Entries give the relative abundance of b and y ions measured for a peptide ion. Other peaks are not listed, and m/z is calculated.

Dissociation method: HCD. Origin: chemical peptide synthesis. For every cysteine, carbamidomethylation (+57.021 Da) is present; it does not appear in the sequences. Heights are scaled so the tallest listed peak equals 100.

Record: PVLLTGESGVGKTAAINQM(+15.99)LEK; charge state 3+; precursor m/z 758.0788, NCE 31
147.113	8	y1
197.128	100	b2
276.155	7	y2
310.213	74	b3
389.239	6	y3
423.297	18	b4
524.344	6	b5
536.275	6	y4
620.351	2	b13²⁺
631.842	2	y11²⁺
655.869	2	b14²⁺
660.353	6	y12²⁺
664.333	4	y5
710.408	3	b7
738.398	4	y14²⁺
778.376	14	y6
781.914	11	y15²⁺
797.440	2	b8
846.435	2	y16²⁺
854.462	3	b9
874.946	20	y17²⁺
891.460	10	y7
925.470	48	y18²⁺
953.530	4	b10
962.498	10	y8
982.012	34	y19²⁺
1010.552	2	b11
1033.535	10	y9
1038.554	48	y20²⁺
1088.088	8	y21²⁺
1134.582	15	y10
1319.699	9	y12
1562.821	2	y15

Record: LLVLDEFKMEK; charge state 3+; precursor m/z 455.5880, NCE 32
147.113	14	y1
227.175	38	b2
268.149	1	y4²⁺
326.244	3	b3
341.683	3	y5²⁺
406.205	5	y6²⁺
407.196	22	y3
463.718	23	y7²⁺
520.260	59	y8²⁺
535.291	18	y4
569.794	29	y9²⁺
626.336	6	y10²⁺
682.359	27	y5
811.402	28	y6
926.429	100	y7
1039.513	52	y8
1138.581	3	y9

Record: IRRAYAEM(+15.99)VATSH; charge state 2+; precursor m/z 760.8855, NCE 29
156.077	100	y1
243.109	50	y2
270.192	14	b2
344.156	27	y3
415.194	23	y4
426.294	9	b3
553.792	10	b9²⁺
589.311	12	b10²⁺
639.835	15	b11²⁺
661.297	16	y6
683.351	28	b12²⁺
731.431	11	b6
860.474	20	b7
1024.440	9	y9

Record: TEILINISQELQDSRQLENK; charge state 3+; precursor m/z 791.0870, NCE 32
147.113	22	y1
231.098	100	b2
261.156	22	y2
344.182	60	b3
390.198	8	y3
457.266	17	b4
787.892	31	y13²⁺
844.434	13	y14²⁺
874.474	26	y7
901.456	40	y15²⁺
957.998	37	y16²⁺
1014.540	25	y17²⁺
1071.082	14	y18²⁺
1117.560	11	y9
1141.610	8	b10
1230.644	13	y10
1574.777	15	y13

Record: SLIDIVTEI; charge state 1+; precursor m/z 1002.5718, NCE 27
201.123	21	b2
314.207	11	b3
362.192	8	y3
429.234	100	b4
461.261	5	y4
542.318	68	b5
742.435	19	b7
871.477	10	b8

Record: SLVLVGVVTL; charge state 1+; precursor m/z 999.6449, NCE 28
201.123	15	b2
233.150	7	y2
300.192	76	b3
332.218	5	y3
413.276	80	b4
488.308	2	y5
512.344	41	b5
569.366	100	b6
587.376	7	y6
668.434	85	b7
700.460	4	y7
767.503	21	b8
868.550	6	b9

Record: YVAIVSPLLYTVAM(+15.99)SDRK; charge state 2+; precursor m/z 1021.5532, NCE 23
263.139	13	b2
303.214	20	y2
334.176	45	b3
447.260	51	b4
546.329	33	b5
633.361	23	b6
705.376	10	y12²⁺
723.345	12	y6
748.893	39	y13²⁺
798.427	21	y14²⁺
843.497	10	b8
854.969	25	y15²⁺
890.487	50	y16²⁺
923.461	19	y8
956.582	10	b9
1086.525	19	y9
1199.609	14	y10
1409.746	90	y12
1496.778	100	y13
1595.846	48	y14

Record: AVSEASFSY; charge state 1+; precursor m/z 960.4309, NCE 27
171.113	14	b2
182.081	4	y1
258.145	14	b3
269.113	49	y2
387.187	100	b4
416.182	24	y3
458.225	90	b5
503.214	21	y4
545.257	84	b6
574.251	30	y5
692.325	54	b7
703.293	10	y6
779.357	56	b8
790.325	31	y7

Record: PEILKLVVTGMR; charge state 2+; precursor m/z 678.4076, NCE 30
175.119	18	y1
227.103	72	b2
340.187	78	b3
363.181	5	y3
452.276	6	y8²⁺
453.271	36	b4
464.229	15	y4
508.818	4	y9²⁺
563.297	34	y5
565.360	36	y10²⁺
581.366	15	b5
629.881	12	y11²⁺
662.365	59	y6
694.450	23	b6
775.449	100	y7
793.518	6	b7
903.544	75	y8
1016.628	59	y9
1129.713	19	y10

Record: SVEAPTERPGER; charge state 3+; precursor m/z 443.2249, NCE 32
175.119	14	y1
181.095	1	y3²⁺
187.108	17	b2
307.672	5	y5²⁺
316.150	4	b3
372.193	2	y6²⁺
422.717	3	y7²⁺
458.236	10	y4
471.244	33	y8²⁺
484.246	1	b9²⁺
506.762	46	y9²⁺
571.283	100	y10²⁺
614.337	1	y5
620.818	2	y11²⁺
941.480	1	y8